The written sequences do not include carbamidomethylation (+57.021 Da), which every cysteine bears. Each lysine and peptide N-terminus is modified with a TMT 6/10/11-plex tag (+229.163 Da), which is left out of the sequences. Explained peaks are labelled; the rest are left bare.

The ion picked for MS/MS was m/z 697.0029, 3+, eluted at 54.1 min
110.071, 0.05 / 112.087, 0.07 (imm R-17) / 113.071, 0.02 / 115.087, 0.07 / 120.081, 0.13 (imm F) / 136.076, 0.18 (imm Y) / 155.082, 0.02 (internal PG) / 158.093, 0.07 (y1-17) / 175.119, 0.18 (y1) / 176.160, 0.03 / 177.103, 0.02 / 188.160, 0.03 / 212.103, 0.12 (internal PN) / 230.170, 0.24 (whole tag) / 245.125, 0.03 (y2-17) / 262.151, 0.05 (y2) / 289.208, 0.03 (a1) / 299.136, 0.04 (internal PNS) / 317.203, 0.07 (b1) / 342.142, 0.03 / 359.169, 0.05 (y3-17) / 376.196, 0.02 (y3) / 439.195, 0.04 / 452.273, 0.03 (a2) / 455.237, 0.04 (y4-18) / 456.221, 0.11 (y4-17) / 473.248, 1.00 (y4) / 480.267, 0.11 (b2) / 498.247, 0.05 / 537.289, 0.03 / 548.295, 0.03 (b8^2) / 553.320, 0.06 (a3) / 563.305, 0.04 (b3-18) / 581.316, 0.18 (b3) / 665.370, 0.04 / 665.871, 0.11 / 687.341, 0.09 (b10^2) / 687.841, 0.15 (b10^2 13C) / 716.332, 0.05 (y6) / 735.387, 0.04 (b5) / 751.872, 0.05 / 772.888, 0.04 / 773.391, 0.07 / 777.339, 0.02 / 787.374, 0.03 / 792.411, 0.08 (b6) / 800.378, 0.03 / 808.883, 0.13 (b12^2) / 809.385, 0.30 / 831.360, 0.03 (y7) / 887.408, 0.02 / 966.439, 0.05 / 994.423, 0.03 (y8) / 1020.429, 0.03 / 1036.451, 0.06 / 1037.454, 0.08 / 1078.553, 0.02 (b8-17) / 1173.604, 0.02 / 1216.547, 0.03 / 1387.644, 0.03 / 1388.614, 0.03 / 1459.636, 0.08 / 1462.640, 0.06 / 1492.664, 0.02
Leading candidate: SYTPGGFRYDQDPNSR
Assignment confidence: high
Molecular formula: C88[13C]4H134N25[15N]O30
Calculated mass: 2087.9864 Da
Error: +0.2 ppm
Matched intensity: 70%
From protein: Protein 4.1 homolog (cora, Q9V8R9)
Measured neutral mass: 2087.987 Da

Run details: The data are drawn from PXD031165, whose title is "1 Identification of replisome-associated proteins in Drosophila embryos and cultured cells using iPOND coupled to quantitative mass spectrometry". The sample was taken from Drosophila melanogaster. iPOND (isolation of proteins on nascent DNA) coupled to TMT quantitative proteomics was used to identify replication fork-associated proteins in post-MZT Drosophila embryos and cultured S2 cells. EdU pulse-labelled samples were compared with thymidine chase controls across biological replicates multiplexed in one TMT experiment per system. The sample: extract: iPOND streptavidin pull-down of EdU-labelled nascent chromatin; multiplexed conditions: EdU pulse and thymidine chase replicates. Cleaved with trypsin. Precursor fragmentation: HCD.